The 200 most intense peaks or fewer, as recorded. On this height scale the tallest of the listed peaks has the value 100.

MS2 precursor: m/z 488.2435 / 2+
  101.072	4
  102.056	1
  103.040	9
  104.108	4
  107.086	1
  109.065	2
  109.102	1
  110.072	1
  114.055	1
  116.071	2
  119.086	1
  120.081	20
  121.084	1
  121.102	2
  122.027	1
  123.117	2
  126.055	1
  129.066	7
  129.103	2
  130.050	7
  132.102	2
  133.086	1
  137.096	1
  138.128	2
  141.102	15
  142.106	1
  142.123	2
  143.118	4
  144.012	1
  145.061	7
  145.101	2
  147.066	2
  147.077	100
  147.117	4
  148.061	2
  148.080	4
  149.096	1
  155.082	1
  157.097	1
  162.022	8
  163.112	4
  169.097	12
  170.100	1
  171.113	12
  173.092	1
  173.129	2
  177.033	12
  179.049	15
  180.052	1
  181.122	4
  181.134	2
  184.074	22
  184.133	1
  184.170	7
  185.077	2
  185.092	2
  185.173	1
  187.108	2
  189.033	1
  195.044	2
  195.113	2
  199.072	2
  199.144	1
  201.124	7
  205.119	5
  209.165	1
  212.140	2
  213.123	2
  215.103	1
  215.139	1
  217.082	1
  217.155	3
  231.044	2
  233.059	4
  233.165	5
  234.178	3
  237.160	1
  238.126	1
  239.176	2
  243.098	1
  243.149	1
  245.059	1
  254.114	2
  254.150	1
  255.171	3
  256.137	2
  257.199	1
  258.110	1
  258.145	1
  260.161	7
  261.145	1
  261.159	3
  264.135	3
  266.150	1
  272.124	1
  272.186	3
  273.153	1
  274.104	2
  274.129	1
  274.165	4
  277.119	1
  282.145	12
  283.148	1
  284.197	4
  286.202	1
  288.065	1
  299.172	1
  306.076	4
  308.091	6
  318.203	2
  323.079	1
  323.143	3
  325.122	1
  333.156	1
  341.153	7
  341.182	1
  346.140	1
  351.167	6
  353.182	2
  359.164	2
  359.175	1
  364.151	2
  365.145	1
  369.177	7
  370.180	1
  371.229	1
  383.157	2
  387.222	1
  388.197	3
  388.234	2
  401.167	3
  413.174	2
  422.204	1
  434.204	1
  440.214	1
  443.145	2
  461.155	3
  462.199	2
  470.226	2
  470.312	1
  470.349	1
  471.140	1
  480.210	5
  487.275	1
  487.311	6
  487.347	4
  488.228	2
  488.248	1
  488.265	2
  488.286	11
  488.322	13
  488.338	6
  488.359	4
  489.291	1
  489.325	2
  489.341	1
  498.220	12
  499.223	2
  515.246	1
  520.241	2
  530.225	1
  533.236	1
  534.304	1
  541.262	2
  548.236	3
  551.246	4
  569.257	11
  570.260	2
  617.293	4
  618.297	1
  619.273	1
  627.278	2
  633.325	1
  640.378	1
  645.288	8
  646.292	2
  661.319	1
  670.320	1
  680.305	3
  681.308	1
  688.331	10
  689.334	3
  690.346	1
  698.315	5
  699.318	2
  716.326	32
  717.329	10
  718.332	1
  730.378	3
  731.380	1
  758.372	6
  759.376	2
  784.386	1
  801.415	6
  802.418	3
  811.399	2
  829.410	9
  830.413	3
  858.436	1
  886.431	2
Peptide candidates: {"APPSSEFIGA": "99%"}
Modified residues: none; Molecular formula: C44H66N10O15; Explained intensity: 45%; Cleavages seen: 8 of 9; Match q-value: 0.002; Organism: Mus musculus; Neutral mass: 974.472 Da
Identified fragments: y_2+ = 147.077, b_7+ = 716.326, imm. F = 120.081, a_2+ = 141.102, internal PPSSE = 498.220, b_2+ = 169.097, internal PPS = 282.145, b_6+ = 569.257, a_7+ = 688.331, b_7+ M+1 = 717.329, b_8+ = 829.410, internal PPSSEF = 645.288, internal PPSS = 369.177, y_3+ = 260.161, y_2-H2O+ = 129.066, a_8+ = 801.415, b_7-H2O+ = 698.315, y_2+ M+1 = 148.080, b_6-H2O+ = 551.246, internal PSSEF = 548.236, b_8+ M+1 = 830.413, internal PPS-H2O = 264.135, a_7+ M+1 = 689.334, internal PSSE = 401.167, a_8+ M+1 = 802.418, internal PPSSEF M+1 = 646.292, b_4+ = 353.182, internal PPSSE M+1 = 499.223, internal SEF = 364.151, internal PSS-H2O = 254.114, b_6+ M+1 = 570.260, b_8-H2O+ = 811.399, b_7-H2O+ M+1 = 699.318, b_9+ = 886.431, a_6+ = 541.262, a_9+ = 858.436, b_7+ M+2 = 718.332, b_3+ = 266.150, b_5+ = 440.214, imm. F M+1 = 121.084, internal PPS M+1 = 283.148, b_5-H2O+ = 422.204, internal PSSEFI = 661.319, internal PPSS M+1 = 370.180, internal PSS = 272.124, a_2+ M+1 = 142.106, internal SEF-H2O = 346.140, b_2+ M+1 = 170.100, imm. E = 102.056

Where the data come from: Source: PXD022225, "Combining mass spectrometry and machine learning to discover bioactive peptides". In terms of species, the sample is from Mus musculus. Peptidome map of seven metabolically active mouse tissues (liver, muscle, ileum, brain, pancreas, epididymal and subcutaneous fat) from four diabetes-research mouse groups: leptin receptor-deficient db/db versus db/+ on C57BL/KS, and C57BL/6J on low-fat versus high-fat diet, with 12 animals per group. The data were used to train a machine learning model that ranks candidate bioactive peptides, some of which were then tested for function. Conditions of this sample: material: liver; strain: C57BL/KS; genotype: Lepr db/+; health: lean control; time: age 15 weeks. Note that the peptides were measured with no protease digestion. The technique used to fragment the peptides was HCD.